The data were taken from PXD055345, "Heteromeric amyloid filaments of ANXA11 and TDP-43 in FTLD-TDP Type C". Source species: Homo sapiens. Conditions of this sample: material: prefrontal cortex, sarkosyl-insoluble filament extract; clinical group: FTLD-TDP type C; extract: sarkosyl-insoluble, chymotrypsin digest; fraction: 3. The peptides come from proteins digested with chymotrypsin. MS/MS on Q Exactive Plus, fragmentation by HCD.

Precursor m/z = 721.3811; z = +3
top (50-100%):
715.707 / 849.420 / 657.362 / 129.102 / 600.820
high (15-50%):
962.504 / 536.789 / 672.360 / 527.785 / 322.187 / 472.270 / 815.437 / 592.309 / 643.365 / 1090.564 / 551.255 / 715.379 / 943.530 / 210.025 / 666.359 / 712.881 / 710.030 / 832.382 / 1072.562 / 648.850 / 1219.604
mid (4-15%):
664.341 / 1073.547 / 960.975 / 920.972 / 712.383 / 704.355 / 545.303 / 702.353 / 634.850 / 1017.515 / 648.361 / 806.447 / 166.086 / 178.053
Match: KLSRSNEKEQLQGLNDRF
Probability: 99%
Chemical formula: C91H152N30O31
Theoretical neutral mass: 2161.1240 Da
Error: -1.2 ppm
Backbone bonds with an ion: 11 of 17
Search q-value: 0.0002
From protein: Neurofilament medium polypeptide (NEFM, P07197)
Position in protein: 95-112
Species: Homo sapiens
Residues the ladder does not order: S3-E7, Q12-G13, N15-D16
Fragment annotation: 166.09: y1 | 322.19: y2 | 472.27: b8^2 | 527.79: b9-H2O^2 | 536.79: b9^2 | 551.26: y4 | 592.31: b10-NH3^2 | 600.82: b10^2 | 648.36: b11-H2O^2 | 648.85: b11-NH3^2 | 657.36: b11^2 | 664.34: y5 | 712.38: b12-H2O^2 | 712.88: b12-NH3^2 | 715.38: parent-H2O^3 | 715.71: parent-NH3^3 | 806.45: b14^2 | 815.44: b7 | 849.42: y7 | 920.97: b16^2 | 943.53: b8 | 960.98: y16^2 | 962.50: y8 | 1017.52: y17^2 | 1072.56: b9 | 1073.55: y9-NH3 | 1090.56: y9 | 1219.60: y10